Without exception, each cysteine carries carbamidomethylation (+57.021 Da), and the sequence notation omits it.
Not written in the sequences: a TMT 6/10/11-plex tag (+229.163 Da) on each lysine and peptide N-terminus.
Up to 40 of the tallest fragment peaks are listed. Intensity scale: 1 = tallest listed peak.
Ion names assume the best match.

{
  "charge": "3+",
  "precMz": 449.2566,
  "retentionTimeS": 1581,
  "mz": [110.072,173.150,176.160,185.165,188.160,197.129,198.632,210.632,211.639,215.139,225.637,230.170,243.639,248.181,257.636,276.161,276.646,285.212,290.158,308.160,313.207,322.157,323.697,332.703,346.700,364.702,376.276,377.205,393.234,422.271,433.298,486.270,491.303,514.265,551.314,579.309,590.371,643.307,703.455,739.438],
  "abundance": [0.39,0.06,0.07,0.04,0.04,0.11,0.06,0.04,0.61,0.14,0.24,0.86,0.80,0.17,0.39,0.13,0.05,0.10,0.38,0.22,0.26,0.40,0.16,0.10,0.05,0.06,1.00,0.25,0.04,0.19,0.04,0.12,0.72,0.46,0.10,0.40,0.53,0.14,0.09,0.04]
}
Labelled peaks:
y1 +K: 376.28
y2 +D: 491.30
y3 +V: 590.37
y4 +I: 703.46
b1 +M(ox): 377.21
b2 +H: 514.27
b2^2: 257.64
b3 +E: 643.31
b3^2: 322.16
b3-CH4SO: 579.31
a2: 486.27
Imm-H: 110.07
cleaved tag: 230.17
Match: M(ox)HEIVDK [99%]
Formula: C53[13C]8H102N12[15N]2O17S; Calculated monoisotopic mass: 1344.7477 Da; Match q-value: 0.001

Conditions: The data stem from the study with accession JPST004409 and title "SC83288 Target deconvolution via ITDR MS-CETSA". The origin of the sample is Plasmodium falciparum. Sample conditions: run type: fraction series; material: live cells; treatment: SC83288 dose series and vehicle (DMSO); thermal challenge temperature: 37 °C; TMT channels: 10-point SC83288 concentration range and DMSO; fraction: 8. The digesting enzyme was trypsin. Precursors were fragmented using HCD; instrument: Q Exactive.